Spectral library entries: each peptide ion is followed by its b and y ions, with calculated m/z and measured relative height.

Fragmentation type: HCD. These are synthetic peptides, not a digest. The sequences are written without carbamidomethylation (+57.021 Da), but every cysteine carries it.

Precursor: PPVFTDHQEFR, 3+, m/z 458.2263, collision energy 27
175.1190   73 <y1>
195.1128   19 <b2>
226.1186   26 <y3++>
290.1479   17 <y4++>
294.1812   20 <b3>
322.1874   179 <y2>
358.6774   199 <y5++>
397.6952   114 <b7++>
416.1908   26 <y6++>
441.2496   22 <b4>
451.2299   167 <y3>
461.7245   85 <b8++>
466.7147   63 <y7++>
526.2458   82 <b9++>
540.2489   435 <y8++>
542.2973   20 <b5>
579.2885   269 <y4>
589.7831   226 <y9++>
599.7800   15 <b10++>
638.3094   999 <y10++>
657.3243   166 <b6>
716.3475   72 <y5>
794.3832   38 <b7>
831.3744   39 <y6>
932.4221   59 <y7>
1079.4905   83 <y8>

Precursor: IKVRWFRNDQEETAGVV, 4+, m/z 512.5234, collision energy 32
118.0863   394 <y1>
217.1547   28 <y2>
491.5967   25 <b11+++>
534.6110   65 <b12+++>
568.2935   99 <b13+++>
608.3409   130 <b9++>
610.9797   20 <b15+++>
672.3702   22 <b10++>
736.8915   112 <b11++>
801.4128   209 <b12++>
851.9366   206 <b13++>
887.4552   61 <b14++>
915.9659   999 <b15++>

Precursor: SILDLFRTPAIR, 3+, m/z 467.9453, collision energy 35
175.1190   91 <y1>
201.1234   130 <b2>
228.6501   2 <y4++>
288.2030   5 <y2>
314.2074   3 <b3>
357.2245   9 <y6++>
359.2401   4 <y3>
429.2344   2 <b4>
430.7587   31 <y7++>
456.2929   32 <y4>
487.3007   306 <y8++>
544.8142   264 <y9++>
557.3406   35 <y5>
601.3562   999 <y10++>
657.8983   17 <y11++>
845.4880   3 <b7>

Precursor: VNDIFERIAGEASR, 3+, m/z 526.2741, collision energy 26
175.1190   7 <y1>
214.1186   158 <b2>
231.6190   1 <y4++>
260.1297   4 <y5++>
262.1510   6 <y2>
295.6483   4 <y6++>
329.1456   171 <b3>
333.1881   26 <y3>
352.1903   2 <y7++>
430.2408   49 <y8++>
437.7245   25 <b7++>
442.2296   26 <b4>
462.2307   11 <y4>
494.2665   15 <b8++>
494.7621   129 <y9++>
519.2521   139 <y5>
529.7851   13 <b9++>
568.2964   891 <y10++>
589.2980   3 <b5>
590.2892   62 <y6>
622.8171   3 <b11++>
624.8384   298 <y11++>
682.3519   999 <y12++>
703.3734   10 <y7>
718.3406   2 <b6>
739.3734   731 <y13++>
874.4418   12 <b7>
987.5258   3 <b8>

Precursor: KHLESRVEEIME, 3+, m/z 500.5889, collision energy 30
148.0604   762 <y1>
266.1612   46 <b2>
279.1009   176 <y2>
379.2452   15 <b3>
490.2696   44 <b8++>
554.7909   686 <b9++>
611.3329   999 <b10++>
676.8532   306 <b11++>
1108.5746   77 <b9>
1221.6586   32 <b10>

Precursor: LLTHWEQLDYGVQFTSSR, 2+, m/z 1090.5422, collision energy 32
175.1190   118 <y1>
227.1754   98 <b2>
262.1510   40 <y2>
328.2231   36 <b3>
349.1830   105 <y3>
450.2307   144 <y4>
465.2820   393 <b4>
580.2725   30 <y10++>
597.2991   189 <y5>
651.3613   285 <b5>
725.3577   257 <y6>
780.4039   277 <b6>
824.4261   70 <y7>
858.4048   24 <y14++>
881.4476   405 <y8>
908.4625   182 <b7>
926.9343   658 <y15++>
977.4581   226 <y16++>
1021.5466   136 <b8>
1034.0001   32 <y17++>
1044.5109   881 <y9>
1136.5735   178 <b9>
1159.5378   698 <y10>
1272.6219   455 <y11>
1299.6368   78 <b10>
1356.6583   49 <b11>
1400.6804   559 <y12>
1455.7267   83 <b12>
1529.7230   999 <y13>
1583.7853   26 <b13>
1715.8024   939 <y14>
1852.8613   79 <y15>

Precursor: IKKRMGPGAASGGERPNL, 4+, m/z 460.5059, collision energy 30
132.1019   361 <y1>
242.1863   110 <b2>
313.8568   42 <b9+++>
343.1976   51 <y3>
371.6957   73 <y7++>
434.7629   80 <b8++>
470.2815   824 <b9++>
499.2987   198 <y4>
499.6087   197 <b15+++>
505.8000   994 <b10++>
531.9596   59 <b16+++>
549.3160   397 <b11++>
569.9739   999 <b17+++>
577.8268   201 <b12++>
606.3375   175 <b13++>
628.3413   232 <y5>
685.3628   255 <y6>
714.4443   70 <b6>
742.3842   329 <y7>
829.4163   101 <y8>

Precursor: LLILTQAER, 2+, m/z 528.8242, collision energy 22
175.1190   37 <y1>
227.1754   999 <b2>
302.6561   10 <y5++>
304.1616   46 <y2>
340.2595   460 <b3>
359.1981   11 <y6++>
375.1987   79 <y3>
415.7402   385 <y7++>
453.3435   129 <b4>
472.2822   46 <y8++>
503.2572   150 <y4>
554.3912   39 <b5>
604.3049   598 <y5>
682.4498   18 <b6>
717.3890   670 <y6>
753.4869   14 <b7>
830.4730   807 <y7>
882.5295   10 <b8>
943.5571   43 <y8>

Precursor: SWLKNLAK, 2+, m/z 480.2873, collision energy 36
147.1128   388 <y1>
218.1499   229 <y2>
274.1186   999 <b2>
331.2340   174 <y3>
343.7316   52 <y6++>
387.2027   77 <b3>
436.7713   64 <y7++>
445.2769   414 <y4>
515.2977   16 <b4>
573.3719   493 <y5>
629.3406   177 <b5>
686.4559   822 <y6>
742.4246   75 <b6>

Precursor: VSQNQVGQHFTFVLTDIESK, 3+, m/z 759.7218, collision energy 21
147.1128   40 <y1>
187.1077   209 <b2>
234.1448   160 <y2>
315.1663   64 <b3>
363.1874   42 <y3>
403.2187   21 <y7++>
429.2092   131 <b4>
476.2715   109 <y4>
489.7412   59 <b9++>
526.2871   31 <y9++>
557.2678   190 <b5>
563.2755   117 <b10++>
591.2985   130 <y5>
613.7993   302 <b11++>
656.3362   240 <b6>
687.3335   284 <b12++>
692.3461   677 <y6>
713.3577   25 <b7>
718.8746   185 <y12++>
736.8677   407 <b13++>
782.9039   38 <y13++>
793.4097   187 <b14++>
805.4302   506 <y7>
811.4147   999 <y14++>
841.4163   41 <b8>
843.9335   67 <b15++>
860.9489   542 <y15++>
901.4470   71 <b16++>
904.4986   238 <y8>
924.9781   163 <y16++>
981.9996   656 <y17++>
1022.5104   49 <b18++>
1046.0289   341 <y18++>
1051.5670   280 <y9>
1089.5449   373 <y19++>
1152.6146   119 <y10>
1226.5913   35 <b11>
1299.6831   43 <y11>

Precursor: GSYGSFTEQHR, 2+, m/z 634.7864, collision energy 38
145.0608   154 <b2>
175.1190   660 <y1>
308.1241   170 <b3>
312.1779   310 <y2>
335.6670   76 <y5++>
365.1456   62 <b4>
409.2012   104 <y6++>
440.2365   368 <y3>
452.7172   99 <y7++>
481.2279   135 <y8++>
569.2791   383 <y4>
606.2756   49 <y10++>
670.3267   881 <y5>
817.3951   613 <y6>
904.4272   486 <y7>
961.4486   999 <y8>
1124.5120   108 <y9>

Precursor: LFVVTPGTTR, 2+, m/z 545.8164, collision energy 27
175.1190   17 <y1>
261.1598   996 <b2>
266.1479   31 <y5++>
276.1666   3 <y2>
316.6718   74 <y6++>
360.2282   437 <b3>
366.2060   4 <y7++>
377.2143   4 <y3>
415.7402   37 <y8++>
434.2358   26 <y4>
459.2966   72 <b4>
489.2744   26 <y9++>
531.2885   741 <y5>
560.3442   66 <b5>
632.3362   772 <y6>
731.4046   969 <y7>
830.4730   999 <y8>
977.5414   67 <y9>